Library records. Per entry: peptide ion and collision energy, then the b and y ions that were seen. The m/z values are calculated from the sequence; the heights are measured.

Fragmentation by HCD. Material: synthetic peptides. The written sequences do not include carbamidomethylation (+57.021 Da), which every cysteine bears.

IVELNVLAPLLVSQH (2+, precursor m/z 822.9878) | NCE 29
156.077: 25 y1
213.160: 46 b2
284.135: 4 y2
342.202: 61 b3
371.167: 39 y3
455.286: 14 b4
470.236: 21 y4
569.329: 28 b5
583.320: 13 y5
652.390: 4 y12++
668.398: 25 b6
781.482: 6 b7
793.457: 100 y7
852.519: 8 b8
864.494: 78 y8
977.578: 87 y9
1076.646: 40 y10
1190.689: 32 y11
1303.773: 9 y12
1432.816: 7 y13

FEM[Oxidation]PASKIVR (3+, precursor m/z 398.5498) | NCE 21
175.119: 3 y1
194.139: 1 y3++
274.187: 3 y2
277.118: 18 b2
301.703: 2 y5++
337.221: 1 y6++
385.748: 33 y7++
387.271: 9 y3
424.154: 6 b3
459.266: 100 y8++
515.366: 2 y4
521.206: 2 b4
523.787: 65 y9++
592.244: 1 b5
602.398: 7 y5
673.436: 2 y6
770.488: 14 y7

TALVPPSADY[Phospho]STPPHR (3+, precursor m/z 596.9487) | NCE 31
173.092: 17 b2
175.119: 4 y1
253.645: 5 y4++
286.176: 24 b3
385.245: 3 b4
409.231: 3 y3
506.283: 13 y4
605.748: 2 y10++
607.331: 1 y5
654.274: 17 y11++
702.801: 100 y12++
752.335: 2 y13++
937.393: 2 y7
1052.420: 2 y8
1123.457: 1 y9
1210.489: 2 y10
1307.542: 3 y11

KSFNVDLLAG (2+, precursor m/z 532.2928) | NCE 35
147.076: 57 y2
260.160: 3 y3
346.174: 8 b6++
363.203: 2 b3
402.716: 2 b7++
477.246: 6 b4
576.314: 15 b5
691.341: 54 b6
804.425: 100 b7
917.509: 40 b8

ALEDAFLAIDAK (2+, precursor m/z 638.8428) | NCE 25
147.113: 4 y1
185.128: 100 b2
218.150: 15 y2
314.171: 17 b3
333.177: 33 y3
389.229: 2 y7++
429.198: 17 b4
446.261: 25 y4
500.235: 17 b5
517.298: 52 y5
546.782: 8 y10++
603.324: 6 y11++
630.382: 45 y6
647.304: 12 b6
760.388: 7 b7
777.451: 52 y7
831.425: 6 b8
848.488: 23 y8
944.509: 2 b9
963.515: 51 y9
1092.557: 71 y10

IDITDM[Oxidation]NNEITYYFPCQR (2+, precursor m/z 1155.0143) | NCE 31
175.119: 5 y1
229.118: 4 b2
303.178: 3 y2
342.202: 3 b3
443.250: 3 b4
463.208: 3 y3
558.277: 2 b5
560.261: 100 y4
705.312: 3 b6
707.329: 52 y5
819.355: 2 b7
870.393: 32 y6
933.398: 2 b8
1033.456: 20 y7
1062.441: 6 b9
1134.504: 33 y8
1175.525: 2 b10
1247.588: 12 y9
1376.630: 4 y10
1490.673: 3 y11
1604.716: 2 y12

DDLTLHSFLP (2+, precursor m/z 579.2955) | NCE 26
116.071: 100 y1
229.155: 10 y2
231.061: 4 b2
344.145: 2 b3
445.193: 2 b4
465.222: 1 b8++
521.764: 2 b9++
695.336: 6 b6
782.368: 7 b7
814.446: 3 y7
927.530: 1 y8
929.436: 37 b8
1042.520: 65 b9

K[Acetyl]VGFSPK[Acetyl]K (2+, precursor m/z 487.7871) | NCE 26
147.113: 4 y1
270.181: 23 b2
317.218: 2 y2
327.203: 4 b3
414.271: 17 y3
474.271: 1 b4
501.303: 11 y4
561.303: 2 b5
648.372: 6 y5
705.393: 100 y6
804.461: 13 y7
828.461: 2 b7

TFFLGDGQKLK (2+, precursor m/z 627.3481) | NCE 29
147.113: 12 y1
249.123: 86 b2
260.197: 6 y2
373.214: 2 y7++
388.292: 5 y3
396.192: 55 b3
429.756: 7 y8++
503.290: 66 y9++
509.276: 7 b4
573.372: 22 y5
576.824: 16 y10++
688.399: 13 y6
745.420: 100 y7
858.504: 63 y8
866.404: 2 b8
1005.573: 95 y9

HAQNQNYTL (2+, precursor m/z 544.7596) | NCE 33
132.102: 24 y1
209.103: 30 b2
226.106: 5 b4++
233.150: 59 y2
290.135: 13 b5++
337.162: 17 b3
347.157: 19 b6++
428.688: 26 b7++
451.205: 27 b4
479.212: 11 b8++
579.263: 47 b5
693.306: 100 b6
856.370: 37 b7
957.417: 4 b8

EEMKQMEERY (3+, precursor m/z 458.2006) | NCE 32
182.081: 29 y1
259.092: 5 b2
338.182: 23 y2
467.225: 84 y3
492.234: 34 y7++
557.755: 11 y8++
596.267: 100 y4
646.286: 2 b5
727.308: 50 y5
855.367: 40 y6
983.461: 5 y7

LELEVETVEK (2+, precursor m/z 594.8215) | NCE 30
147.113: 5 y1
243.134: 97 b2
276.155: 7 y2
356.218: 8 b3
375.224: 5 y3
473.758: 5 y8++
476.271: 13 y4
485.261: 5 b4
605.314: 20 y5
704.383: 43 y6
833.425: 45 y7
946.509: 100 y8
1075.552: 19 y9

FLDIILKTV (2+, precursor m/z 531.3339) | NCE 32
118.086: 10 y1
219.134: 26 y2
261.160: 62 b2
347.229: 63 y3
376.187: 100 b3
460.313: 38 y4
489.271: 24 b4
573.397: 35 y5
602.355: 11 b5
686.481: 21 y6
715.439: 3 b6
801.508: 73 y7
914.592: 14 y8
944.582: 6 b8